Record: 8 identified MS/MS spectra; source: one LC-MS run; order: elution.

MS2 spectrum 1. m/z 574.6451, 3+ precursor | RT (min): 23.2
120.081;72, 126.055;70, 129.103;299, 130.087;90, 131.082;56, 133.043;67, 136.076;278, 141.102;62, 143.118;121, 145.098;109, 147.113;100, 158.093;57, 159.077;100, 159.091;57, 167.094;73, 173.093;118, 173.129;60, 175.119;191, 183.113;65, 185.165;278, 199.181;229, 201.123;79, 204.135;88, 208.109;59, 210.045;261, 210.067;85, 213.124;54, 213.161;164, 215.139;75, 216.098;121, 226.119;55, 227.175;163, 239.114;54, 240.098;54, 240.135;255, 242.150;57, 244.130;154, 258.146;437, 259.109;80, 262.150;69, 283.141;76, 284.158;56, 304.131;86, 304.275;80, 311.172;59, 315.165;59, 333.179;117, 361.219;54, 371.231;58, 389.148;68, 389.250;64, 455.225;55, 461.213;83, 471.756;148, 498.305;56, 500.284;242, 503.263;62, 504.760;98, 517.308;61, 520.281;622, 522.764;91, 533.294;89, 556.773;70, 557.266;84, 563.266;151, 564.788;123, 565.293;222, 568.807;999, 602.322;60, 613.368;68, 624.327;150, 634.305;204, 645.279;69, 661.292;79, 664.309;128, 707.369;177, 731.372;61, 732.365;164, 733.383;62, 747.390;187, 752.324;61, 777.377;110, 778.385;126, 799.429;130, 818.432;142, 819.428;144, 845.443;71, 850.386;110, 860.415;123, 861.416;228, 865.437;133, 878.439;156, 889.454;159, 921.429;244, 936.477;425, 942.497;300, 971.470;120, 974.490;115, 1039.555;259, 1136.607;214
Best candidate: SGLLSQPPPSERPAASK
ID confidence: 0.90
Bonds covered: 7 of 16; Protein: Putative omega secalin (TGGT1_231960, S7WBR2)
Ions assigned: [(129.10, "y1-H2O"), (130.09, "y1-NH3"), (147.11, "y1"), (240.14, "b3-H2O"), (258.15, "b3"), (371.23, "b4"), (471.76, "y9 2+"), (520.28, "y10 2+"), (568.81, "y11 2+"), (624.33, "y12-NH3 2+"), (845.44, "y8"), (942.50, "y9"), (1039.56, "y10"), (1136.61, "y11")]

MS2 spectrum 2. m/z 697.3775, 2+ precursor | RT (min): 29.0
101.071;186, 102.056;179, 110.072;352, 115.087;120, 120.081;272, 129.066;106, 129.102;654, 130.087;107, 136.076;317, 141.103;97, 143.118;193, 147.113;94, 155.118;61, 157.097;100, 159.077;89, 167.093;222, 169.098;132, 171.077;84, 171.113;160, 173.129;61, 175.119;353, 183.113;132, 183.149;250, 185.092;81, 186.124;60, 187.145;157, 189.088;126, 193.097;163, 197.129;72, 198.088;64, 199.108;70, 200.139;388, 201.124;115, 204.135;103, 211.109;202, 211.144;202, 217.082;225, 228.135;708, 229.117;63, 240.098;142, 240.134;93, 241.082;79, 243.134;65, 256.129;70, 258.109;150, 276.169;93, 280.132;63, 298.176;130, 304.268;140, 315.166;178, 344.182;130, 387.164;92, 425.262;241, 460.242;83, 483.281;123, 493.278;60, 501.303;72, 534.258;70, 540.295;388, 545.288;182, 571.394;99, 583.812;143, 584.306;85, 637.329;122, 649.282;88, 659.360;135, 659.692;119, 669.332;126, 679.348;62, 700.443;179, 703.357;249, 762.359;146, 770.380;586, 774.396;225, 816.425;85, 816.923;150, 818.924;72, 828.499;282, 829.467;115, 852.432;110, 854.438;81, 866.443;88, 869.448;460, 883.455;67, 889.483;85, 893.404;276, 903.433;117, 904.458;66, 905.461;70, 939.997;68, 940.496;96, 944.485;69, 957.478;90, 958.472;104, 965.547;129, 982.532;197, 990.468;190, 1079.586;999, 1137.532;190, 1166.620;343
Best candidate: NLSPLVTEDHIR
ID confidence: 0.99
Bonds covered: 8 of 11; Protein: RNA recognition motif-containing protein (TGGT1_294710, A0A125YVJ2)
Ions assigned: [(102.06, "Imm-E"), (110.07, "Imm-H"), (175.12, "y1"), (200.14, "a2"), (211.11, "b2-NH3"), (228.14, "b2"), (298.18, "int(LSP)"), (315.17, "b3"), (425.26, "y3"), (583.81, "y10 2+"), (669.33, "y5"), (770.38, "y6"), (869.45, "y7"), (982.53, "y8"), (1079.59, "y9"), (1166.62, "y10")]
Looks chimeric with: ASNNLMLDETER/2 at m/z 696.83, with b2 159.08, b4 387.16, y5 649.28, y6 762.36, y7 893.40

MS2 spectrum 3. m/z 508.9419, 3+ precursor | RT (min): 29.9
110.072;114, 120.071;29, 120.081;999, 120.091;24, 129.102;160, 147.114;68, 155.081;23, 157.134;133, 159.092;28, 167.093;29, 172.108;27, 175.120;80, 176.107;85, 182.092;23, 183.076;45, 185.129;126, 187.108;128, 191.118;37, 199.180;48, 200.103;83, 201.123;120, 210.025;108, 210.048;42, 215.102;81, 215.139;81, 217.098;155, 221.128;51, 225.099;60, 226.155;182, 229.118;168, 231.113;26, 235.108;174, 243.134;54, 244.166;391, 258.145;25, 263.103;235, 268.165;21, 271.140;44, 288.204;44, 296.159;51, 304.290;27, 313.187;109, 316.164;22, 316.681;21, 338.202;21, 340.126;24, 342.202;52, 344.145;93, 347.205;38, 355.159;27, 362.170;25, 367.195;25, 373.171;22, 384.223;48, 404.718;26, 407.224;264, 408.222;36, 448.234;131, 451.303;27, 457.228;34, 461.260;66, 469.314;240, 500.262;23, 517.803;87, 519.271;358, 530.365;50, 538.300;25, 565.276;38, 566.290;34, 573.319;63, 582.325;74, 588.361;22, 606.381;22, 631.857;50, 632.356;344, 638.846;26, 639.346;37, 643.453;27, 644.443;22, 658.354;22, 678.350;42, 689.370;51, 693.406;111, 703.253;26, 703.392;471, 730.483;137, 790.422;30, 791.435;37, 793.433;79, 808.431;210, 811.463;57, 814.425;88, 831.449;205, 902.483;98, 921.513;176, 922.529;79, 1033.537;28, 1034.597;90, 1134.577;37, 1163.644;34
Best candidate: FDVELLDSHPKPK
ID confidence: 0.99
Bonds covered: 10 of 12; Protein: peptidylprolyl isomerase (TGGT1_283850, S7UMS7)
Ions assigned: [(110.07, "Imm-H"), (120.08, "Imm-F"), (129.10, "y1-H2O"), (147.11, "y1"), (226.16, "y2-H2O"), (235.11, "a2"), (244.17, "y2"), (263.10, "b2"), (338.20, "y6-H2O 2+"), (340.13, "int(DSH)"), (342.20, "int(VEL)"), (344.15, "int(DVE)"), (347.21, "y6 2+"), (362.17, "b3"), (404.72, "y7 2+"), (451.30, "y4-H2O"), (457.23, "int(DVEL)"), (461.26, "y8 2+"), (469.31, "y4"), (517.80, "y9 2+"), (573.32, "y10-H2O 2+"), (582.33, "y10 2+"), (631.86, "y11 2+"), (689.37, "y12 2+"), (693.41, "y6"), (790.42, "y7-H2O"), (808.43, "y7"), (921.51, "y8"), (1034.60, "y9"), (1163.64, "y10")]
Looks chimeric with: LAQALAC[Carbamidomethyl]LR/2 at m/z 508.29, with y1 175.12, b2 185.13, y2 288.20, b3 313.19, b4 384.22, y3 448.23, y4 519.27, y5 632.36, y6 703.39, y7 831.45, y8 902.48

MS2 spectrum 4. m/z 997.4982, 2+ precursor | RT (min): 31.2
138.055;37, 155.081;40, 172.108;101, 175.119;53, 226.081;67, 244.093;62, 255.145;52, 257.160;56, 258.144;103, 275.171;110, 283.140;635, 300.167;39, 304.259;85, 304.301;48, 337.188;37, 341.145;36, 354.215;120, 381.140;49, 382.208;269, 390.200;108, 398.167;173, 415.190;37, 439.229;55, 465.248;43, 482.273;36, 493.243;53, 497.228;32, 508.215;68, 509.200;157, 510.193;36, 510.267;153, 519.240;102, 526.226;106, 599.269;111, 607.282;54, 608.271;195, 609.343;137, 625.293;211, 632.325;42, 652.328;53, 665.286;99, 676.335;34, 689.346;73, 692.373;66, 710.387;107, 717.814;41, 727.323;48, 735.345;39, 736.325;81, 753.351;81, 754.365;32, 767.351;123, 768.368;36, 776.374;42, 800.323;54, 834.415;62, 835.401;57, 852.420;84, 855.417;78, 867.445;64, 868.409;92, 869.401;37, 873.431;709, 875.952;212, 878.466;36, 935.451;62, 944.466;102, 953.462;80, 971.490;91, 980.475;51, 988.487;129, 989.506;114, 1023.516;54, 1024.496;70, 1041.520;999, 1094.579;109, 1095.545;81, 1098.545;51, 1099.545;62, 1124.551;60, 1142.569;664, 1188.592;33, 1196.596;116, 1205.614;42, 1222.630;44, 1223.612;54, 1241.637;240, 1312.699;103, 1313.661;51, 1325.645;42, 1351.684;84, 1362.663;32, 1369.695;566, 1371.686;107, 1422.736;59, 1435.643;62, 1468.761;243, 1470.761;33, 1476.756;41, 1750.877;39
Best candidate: QDPGQVGAVTPAPSGLEDQK
ID confidence: 0.99
Bonds covered: 16 of 19; Protein: AP2 domain transcription factor AP2XI-3 (TGGT1_310950, S7UT71)
Ions assigned: [(155.08, "int(PG)"), (226.08, "b2-H2O"), (244.09, "b2"), (257.16, "y2-H2O"), (258.14, "y2-NH3"), (275.17, "y2"), (283.14, "int(PGQ)"), (341.15, "b3"), (381.14, "b4-NH3"), (382.21, "int(PGQV)"), (390.20, "y3"), (398.17, "b4"), (439.23, "int(PGQVG)"), (508.22, "b5-H2O"), (509.20, "b5-NH3"), (510.27, "int(PGQVGA)"), (519.24, "y4"), (526.23, "b5"), (599.27, "int(PSGLED)"), (607.28, "b6-H2O"), (608.27, "b6-NH3"), (625.29, "b6"), (632.33, "y5"), (665.29, "b7-NH3"), (689.35, "y6"), (735.35, "b8-H2O"), (736.33, "b8-NH3"), (753.35, "b8"), (776.37, "y7"), (834.42, "b9-H2O"), (835.40, "b9-NH3"), (852.42, "b9"), (855.42, "y8-H2O"), (867.45, "y18-NH3 2+"), (873.43, "y8"), (875.95, "y18 2+"), (935.45, "b10-H2O"), (944.47, "y9"), (953.46, "b10"), (988.49, "prec-H2O 2+"), (1023.52, "y10-H2O"), (1024.50, "y10-NH3"), (1041.52, "y10"), (1124.55, "y11-H2O"), (1142.57, "y11"), (1241.64, "y12"), (1351.68, "y14-H2O"), (1362.66, "b15"), (1369.70, "y14"), (1468.76, "y15")]

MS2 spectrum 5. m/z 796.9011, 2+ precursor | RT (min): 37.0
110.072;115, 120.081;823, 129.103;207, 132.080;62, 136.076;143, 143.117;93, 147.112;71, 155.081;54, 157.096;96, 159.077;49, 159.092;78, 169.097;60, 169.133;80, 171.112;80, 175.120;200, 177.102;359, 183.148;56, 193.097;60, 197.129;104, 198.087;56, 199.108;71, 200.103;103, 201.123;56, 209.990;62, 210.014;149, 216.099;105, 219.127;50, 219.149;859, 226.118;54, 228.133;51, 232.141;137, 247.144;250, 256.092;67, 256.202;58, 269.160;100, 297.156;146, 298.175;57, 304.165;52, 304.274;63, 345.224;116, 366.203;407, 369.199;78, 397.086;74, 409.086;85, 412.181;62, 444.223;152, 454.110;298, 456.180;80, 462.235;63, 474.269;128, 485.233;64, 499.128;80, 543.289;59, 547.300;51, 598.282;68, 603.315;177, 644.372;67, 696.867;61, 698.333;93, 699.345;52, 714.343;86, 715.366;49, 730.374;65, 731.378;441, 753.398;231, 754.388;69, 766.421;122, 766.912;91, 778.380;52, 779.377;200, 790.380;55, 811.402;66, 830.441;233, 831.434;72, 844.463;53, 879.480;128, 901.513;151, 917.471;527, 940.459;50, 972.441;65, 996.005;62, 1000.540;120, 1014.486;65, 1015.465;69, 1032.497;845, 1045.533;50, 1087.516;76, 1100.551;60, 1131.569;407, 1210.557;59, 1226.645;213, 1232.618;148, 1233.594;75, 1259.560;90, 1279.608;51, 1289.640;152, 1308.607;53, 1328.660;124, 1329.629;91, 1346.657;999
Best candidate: FVGGTVDSVQEELGR
ID confidence: 0.99
Bonds covered: 13 of 14; Protein: Putative alpha-glucan water dikinase 1 (TGGT1_214260, S7UQ91)
Ions assigned: [(120.08, "Imm-F"), (129.10, "int(VG-CO)"), (143.12, "int(LG-CO)"), (157.10, "int(VG)"), (159.08, "int(GT)"), (171.11, "int(LG)"), (175.12, "y1"), (198.09, "int(GGT-H2O)"), (201.12, "int(TV)"), (216.10, "int(GGT)"), (219.15, "a2"), (228.13, "int(VQ)"), (232.14, "y2"), (247.14, "b2"), (304.17, "b3"), (345.22, "y3"), (444.22, "b5-H2O"), (462.24, "b5"), (474.27, "y4"), (543.29, "b6-H2O"), (603.32, "y5"), (714.34, "y6-NH3"), (731.38, "y6"), (830.44, "y7"), (917.47, "y8"), (1014.49, "y9-H2O"), (1015.47, "y9-NH3"), (1032.50, "y9"), (1131.57, "y10"), (1232.62, "y11"), (1289.64, "y12"), (1328.66, "y13-H2O"), (1329.63, "y13-NH3"), (1346.66, "y13")]

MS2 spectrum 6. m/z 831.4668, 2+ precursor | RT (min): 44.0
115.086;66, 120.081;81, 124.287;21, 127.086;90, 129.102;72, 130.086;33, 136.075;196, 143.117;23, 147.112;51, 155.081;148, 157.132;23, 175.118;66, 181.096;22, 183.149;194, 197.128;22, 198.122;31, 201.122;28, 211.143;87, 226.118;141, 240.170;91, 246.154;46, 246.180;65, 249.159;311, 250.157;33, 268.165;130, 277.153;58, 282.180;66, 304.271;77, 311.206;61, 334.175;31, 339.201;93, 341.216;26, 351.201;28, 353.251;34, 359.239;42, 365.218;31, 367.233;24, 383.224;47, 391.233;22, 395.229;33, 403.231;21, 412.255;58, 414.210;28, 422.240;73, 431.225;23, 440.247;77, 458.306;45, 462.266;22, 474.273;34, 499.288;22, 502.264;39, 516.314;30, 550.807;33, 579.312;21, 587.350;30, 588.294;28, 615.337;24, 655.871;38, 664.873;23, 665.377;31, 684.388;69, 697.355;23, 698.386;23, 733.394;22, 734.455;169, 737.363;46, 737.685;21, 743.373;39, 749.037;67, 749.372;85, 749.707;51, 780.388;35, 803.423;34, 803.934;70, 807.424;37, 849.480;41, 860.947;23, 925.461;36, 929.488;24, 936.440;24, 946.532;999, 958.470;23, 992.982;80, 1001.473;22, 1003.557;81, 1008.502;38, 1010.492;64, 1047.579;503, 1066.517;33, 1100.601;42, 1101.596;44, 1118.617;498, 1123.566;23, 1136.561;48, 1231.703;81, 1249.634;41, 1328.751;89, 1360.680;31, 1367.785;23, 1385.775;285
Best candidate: YIGPIATPDYIVIAR
ID confidence: 0.99
Bonds covered: 12 of 14; Protein: Acetyl-coenzyme A synthetase (TGGT1_266640, S7UHB7)
Ions assigned: [(127.09, "int(GP-CO)"), (136.08, "Imm-Y"), (155.08, "int(GP)"), (175.12, "y1"), (183.15, "int(PI-CO)"), (211.14, "int(PI)"), (246.15, "y2"), (249.16, "a2"), (268.17, "int(IGP)"), (277.15, "b2"), (282.18, "int(PIA)"), (334.18, "b3"), (339.20, "int(GPIA)"), (359.24, "y3"), (383.22, "int(PIAT)"), (403.23, "a4"), (431.23, "b4"), (458.31, "y4"), (550.81, "y10-H2O 2+"), (655.87, "y12-H2O 2+"), (664.87, "y12 2+"), (665.38, "y12 2+ M+1"), (684.39, "y13-H2O 2+"), (698.39, "b7-H2O"), (734.46, "y6"), (849.48, "y7"), (946.53, "y8"), (1047.58, "y9"), (1100.60, "y10-H2O"), (1101.60, "y10-NH3"), (1118.62, "y10"), (1231.70, "y11"), (1328.75, "y12"), (1385.78, "y13")]

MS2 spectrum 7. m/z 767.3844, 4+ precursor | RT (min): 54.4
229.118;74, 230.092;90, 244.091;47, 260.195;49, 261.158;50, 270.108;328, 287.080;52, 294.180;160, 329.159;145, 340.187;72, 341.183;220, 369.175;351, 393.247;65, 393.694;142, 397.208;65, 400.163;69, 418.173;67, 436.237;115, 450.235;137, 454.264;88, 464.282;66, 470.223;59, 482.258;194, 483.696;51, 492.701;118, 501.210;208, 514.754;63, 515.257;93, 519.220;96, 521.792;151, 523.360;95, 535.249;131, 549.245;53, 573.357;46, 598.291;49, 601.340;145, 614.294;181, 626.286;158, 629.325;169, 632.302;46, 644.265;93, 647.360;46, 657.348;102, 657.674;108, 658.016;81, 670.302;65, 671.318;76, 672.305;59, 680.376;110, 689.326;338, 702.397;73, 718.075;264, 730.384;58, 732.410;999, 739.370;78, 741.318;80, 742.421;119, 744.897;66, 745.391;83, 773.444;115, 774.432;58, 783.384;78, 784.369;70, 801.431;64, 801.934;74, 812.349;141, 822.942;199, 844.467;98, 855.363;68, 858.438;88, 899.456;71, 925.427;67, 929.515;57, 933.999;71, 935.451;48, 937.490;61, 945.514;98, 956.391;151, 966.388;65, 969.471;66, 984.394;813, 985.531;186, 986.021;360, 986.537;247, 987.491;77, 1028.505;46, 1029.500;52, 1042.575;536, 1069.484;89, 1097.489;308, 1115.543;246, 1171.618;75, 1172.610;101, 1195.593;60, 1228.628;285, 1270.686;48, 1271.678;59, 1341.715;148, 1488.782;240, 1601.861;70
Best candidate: GDADERPNEIPGDVIFILEQQEHAVFK
ID confidence: 0.99
Bonds covered: 18 of 26; Protein: Putative DnaJ family chaperone (TGGT1_311240, S7UT35)
Ions assigned: [(244.09, "b3"), (270.11, "int(PGD)"), (294.18, "y2"), (340.19, "int(EIP)"), (369.18, "int(PGDV)"), (393.25, "y3"), (397.21, "int(EIPG)"), (464.28, "y4"), (482.26, "int(PGDVI)"), (483.70, "b9-H2O 2+"), (492.70, "b9 2+"), (549.25, "b10 2+"), (601.34, "y5"), (626.29, "b12 2+"), (629.33, "int(PGDVIF)"), (644.27, "b6"), (657.35, "y17 3+"), (730.38, "y6"), (741.32, "b7"), (744.90, "y12 2+"), (801.43, "y13 2+"), (801.93, "y13 2+ M+1"), (855.36, "b8"), (858.44, "y7"), (966.39, "b9-H2O"), (969.47, "y8-NH3"), (984.39, "b9"), (985.53, "y17 2+"), (1069.48, "a10"), (1097.49, "b10"), (1115.54, "y9"), (1228.63, "y10"), (1341.72, "y11"), (1488.78, "y12"), (1601.86, "y13")]

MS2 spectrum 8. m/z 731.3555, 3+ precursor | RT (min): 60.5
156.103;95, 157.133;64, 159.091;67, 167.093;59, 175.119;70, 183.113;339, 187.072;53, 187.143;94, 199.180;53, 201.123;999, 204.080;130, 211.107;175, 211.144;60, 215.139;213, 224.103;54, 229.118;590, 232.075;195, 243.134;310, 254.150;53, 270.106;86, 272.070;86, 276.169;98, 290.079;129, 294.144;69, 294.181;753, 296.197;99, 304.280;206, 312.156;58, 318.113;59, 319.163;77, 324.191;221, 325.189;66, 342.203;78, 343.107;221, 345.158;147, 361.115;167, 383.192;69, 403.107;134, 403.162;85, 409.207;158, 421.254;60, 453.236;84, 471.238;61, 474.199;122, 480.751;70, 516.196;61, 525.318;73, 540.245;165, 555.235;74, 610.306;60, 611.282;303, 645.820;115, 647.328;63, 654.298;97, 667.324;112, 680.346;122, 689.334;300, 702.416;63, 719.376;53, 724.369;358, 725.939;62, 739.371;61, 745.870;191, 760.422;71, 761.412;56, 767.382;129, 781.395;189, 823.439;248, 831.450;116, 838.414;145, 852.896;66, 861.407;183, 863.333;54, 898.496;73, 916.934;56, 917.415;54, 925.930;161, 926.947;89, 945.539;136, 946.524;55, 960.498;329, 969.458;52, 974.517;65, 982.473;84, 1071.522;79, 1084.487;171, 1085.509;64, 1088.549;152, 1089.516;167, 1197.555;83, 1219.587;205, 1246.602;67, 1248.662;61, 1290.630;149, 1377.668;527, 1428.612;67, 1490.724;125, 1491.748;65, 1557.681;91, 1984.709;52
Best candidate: EVIEC[Carbamidomethyl]AISAMQHVLAMDFK
ID confidence: 0.99
Bonds covered: 16 of 18; Protein: Putative proteasome subunit alpha1 (TGGT1_242290, A0A125YL90)
Ions assigned: [(201.12, "a2"), (204.08, "int(C[Carbamidomethyl]A-CO)"), (211.11, "b2-H2O"), (215.14, "int(IE-CO)"), (229.12, "b2"), (232.08, "int(C[Carbamidomethyl]A)"), (243.13, "int(IE)"), (272.07, "int(EC[Carbamidomethyl]-H2O)"), (276.17, "y2-H2O"), (290.08, "int(EC[Carbamidomethyl])"), (294.18, "y2"), (318.11, "int(AMD)"), (324.19, "b3-H2O"), (342.20, "b3"), (343.11, "int(EC[Carbamidomethyl]A-H2O)"), (345.16, "int(C[Carbamidomethyl]AI)"), (361.12, "int(EC[Carbamidomethyl]A)"), (403.16, "int(IEC[Carbamidomethyl])"), (409.21, "y3"), (421.25, "int(HVLA)"), (453.24, "b4-H2O"), (471.24, "b4"), (474.20, "int(IEC[Carbamidomethyl]A)"), (480.75, "y8 2+"), (540.25, "y4"), (610.31, "y10 2+"), (611.28, "y5"), (645.82, "y11 2+"), (689.33, "y12 2+"), (724.37, "y6"), (745.87, "y13 2+"), (781.40, "y14 2+"), (823.44, "y7"), (852.90, "y15-NH3 2+"), (861.41, "y15 2+"), (916.93, "y16-H2O 2+"), (917.42, "y16-NH3 2+"), (925.93, "y16 2+"), (960.50, "y8"), (982.47, "y17 2+"), (1071.52, "y9-NH3"), (1088.55, "y9"), (1219.59, "y10"), (1290.63, "y11"), (1377.67, "y12"), (1490.72, "y13")]

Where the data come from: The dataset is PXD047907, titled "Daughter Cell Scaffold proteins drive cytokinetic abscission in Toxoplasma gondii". Sample species: Toxoplasma gondii GT1. Recorded for this sample: material: tachyzoites. Peptides were generated by digestion with trypsin. Data were collected on Q Exactive.